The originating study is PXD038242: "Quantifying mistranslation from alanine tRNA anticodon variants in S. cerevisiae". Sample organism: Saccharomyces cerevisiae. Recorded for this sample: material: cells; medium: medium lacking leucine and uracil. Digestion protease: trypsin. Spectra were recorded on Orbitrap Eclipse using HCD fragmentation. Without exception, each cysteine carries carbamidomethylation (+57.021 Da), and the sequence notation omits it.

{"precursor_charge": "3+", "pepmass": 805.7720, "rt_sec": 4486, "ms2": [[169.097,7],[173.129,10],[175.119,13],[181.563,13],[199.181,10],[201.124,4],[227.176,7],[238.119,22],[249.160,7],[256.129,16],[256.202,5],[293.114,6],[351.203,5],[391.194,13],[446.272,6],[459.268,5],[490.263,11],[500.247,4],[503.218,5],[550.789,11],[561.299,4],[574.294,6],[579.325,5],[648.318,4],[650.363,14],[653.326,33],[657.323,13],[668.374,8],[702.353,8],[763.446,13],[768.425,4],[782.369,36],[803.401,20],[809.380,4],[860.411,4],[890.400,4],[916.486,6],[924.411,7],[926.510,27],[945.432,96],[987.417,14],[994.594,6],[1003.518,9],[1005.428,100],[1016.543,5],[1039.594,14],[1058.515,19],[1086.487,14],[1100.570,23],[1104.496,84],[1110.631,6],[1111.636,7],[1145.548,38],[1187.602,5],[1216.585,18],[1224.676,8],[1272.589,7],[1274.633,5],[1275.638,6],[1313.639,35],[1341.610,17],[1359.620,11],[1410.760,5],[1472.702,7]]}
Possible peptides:
1. LIIEQLNK(+42.01)FSSPSLTQDNK(+42.01)R - uncertain, 40%
2. another sequence or form - uncertain, 60%
Peak labels: 175.119 (y1), 199.181 (a2), 227.176 (b2), 459.268 (y3), 550.789 (y9++), 574.294 (y4), 702.353 (y5), 803.401 (y6), 916.486 (y7), 994.594 (b8), 1003.518 (y8), 1100.570 (y9), 1187.602 (y10), 1274.633 (y11), 1275.638 (y11 isotope)